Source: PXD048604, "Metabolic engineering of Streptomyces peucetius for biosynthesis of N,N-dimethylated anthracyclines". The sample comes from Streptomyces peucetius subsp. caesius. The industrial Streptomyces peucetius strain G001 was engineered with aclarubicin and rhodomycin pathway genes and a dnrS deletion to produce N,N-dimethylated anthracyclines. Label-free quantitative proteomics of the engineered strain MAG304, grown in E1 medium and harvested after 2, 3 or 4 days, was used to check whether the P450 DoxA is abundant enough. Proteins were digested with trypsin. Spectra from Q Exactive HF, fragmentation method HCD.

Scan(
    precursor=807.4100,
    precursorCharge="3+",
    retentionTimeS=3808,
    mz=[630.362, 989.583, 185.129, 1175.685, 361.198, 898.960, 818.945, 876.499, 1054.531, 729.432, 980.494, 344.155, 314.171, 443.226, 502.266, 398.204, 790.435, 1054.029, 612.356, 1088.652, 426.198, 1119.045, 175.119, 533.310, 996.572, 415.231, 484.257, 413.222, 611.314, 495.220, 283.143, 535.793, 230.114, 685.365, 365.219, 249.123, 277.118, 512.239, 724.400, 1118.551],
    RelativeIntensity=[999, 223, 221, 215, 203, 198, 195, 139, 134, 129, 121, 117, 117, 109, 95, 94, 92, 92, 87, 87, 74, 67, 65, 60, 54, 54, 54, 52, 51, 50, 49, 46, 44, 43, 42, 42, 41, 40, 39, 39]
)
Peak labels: 175.119 = y1 | 361.198 = y2 | 535.793 = y8^2 | 685.365 = y11^2 | 790.435 = y13^2 | 818.945 = y14^2 | 898.960 = y15^2 | 980.494 = y16^2 | 1054.029 = y17^2 | 1118.551 = y18^2 | 185.129 = b2 | 314.171 = b3 | 443.226 = b4-H2O | 1054.531 = y17^2 M+1 | 1119.045 = y18^2 M+1
Putative peptide: ALEFYC[Carbamidomethyl]GPLGLEPVRVEEWR - 99%
Mods: carbamidomethylation on C6 | Molecular formula: C111H166N28O31S | Theoretical neutral mass: 2419.1995 Da | Mass error: +3.6 ppm | Share of listed intensity explained: 37% | Bonds covered: 10 of 19 | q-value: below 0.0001 | Precursor neutral mass: 2419.208 Da | Order taken from the database: A1-L2, P8-L9, G10-E12, P13-E18